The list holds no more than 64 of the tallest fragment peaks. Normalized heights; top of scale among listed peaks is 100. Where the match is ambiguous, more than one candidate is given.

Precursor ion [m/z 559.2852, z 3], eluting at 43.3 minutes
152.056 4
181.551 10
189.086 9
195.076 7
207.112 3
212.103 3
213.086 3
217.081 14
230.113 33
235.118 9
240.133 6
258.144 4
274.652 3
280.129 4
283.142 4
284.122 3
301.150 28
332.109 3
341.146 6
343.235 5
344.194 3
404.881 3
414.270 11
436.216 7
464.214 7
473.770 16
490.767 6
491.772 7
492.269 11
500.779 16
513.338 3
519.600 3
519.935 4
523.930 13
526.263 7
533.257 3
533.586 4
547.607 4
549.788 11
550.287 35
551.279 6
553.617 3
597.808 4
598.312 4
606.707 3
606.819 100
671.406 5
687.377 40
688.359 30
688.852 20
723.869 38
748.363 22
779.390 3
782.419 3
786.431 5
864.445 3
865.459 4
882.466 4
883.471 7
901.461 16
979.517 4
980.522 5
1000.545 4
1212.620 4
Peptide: TQAYPDQK[Carbamidomethyl]PGTSGLR
Probability correct: 40%
Close rivals: something unlisted [60%]
Precursor neutral mass: 1674.834 Da
Explained peaks: [(606.819, "y11++"), (687.377, "y7"), (723.869, "y13++"), (230.113, "b2"), (301.150, "b3"), (500.779, "y9++"), (492.269, "y9-NH3++"), (189.086, "internal TS"), (436.216, "a4"), (526.263, "internal PDQK[Carbamidomethyl]"), (464.214, "b4"), (491.772, "y9-H2O++"), (240.133, "internal SGL-H2O"), (341.146, "internal PDQ"), (598.312, "y11-H2O++ isotope"), (258.144, "internal SGL"), (283.142, "b3-H2O"), (1212.620, "y11"), (597.808, "y11-H2O++"), (1000.545, "y9"), (779.390, "y14-NH3++"), (344.194, "y7++"), (213.086, "b2-NH3"), (212.103, "b2-H2O"), (284.122, "b3-NH3")]

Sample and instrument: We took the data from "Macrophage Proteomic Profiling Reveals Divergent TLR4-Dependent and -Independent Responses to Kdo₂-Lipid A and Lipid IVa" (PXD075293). This one is from Mus musculus. Sample conditions: strain: immortalized bone-marrow-derived macrophages (iBMDM); material: cells; genotype: wild type; treatment: Pam3CSK4 priming then transfected Kdo2-lipid A (double stimulation); time: 6 h priming then 24 h transfection. The peptides come from proteins digested with trypsin. Which instrument and fragmentation? LTQ Orbitrap Elite and HCD.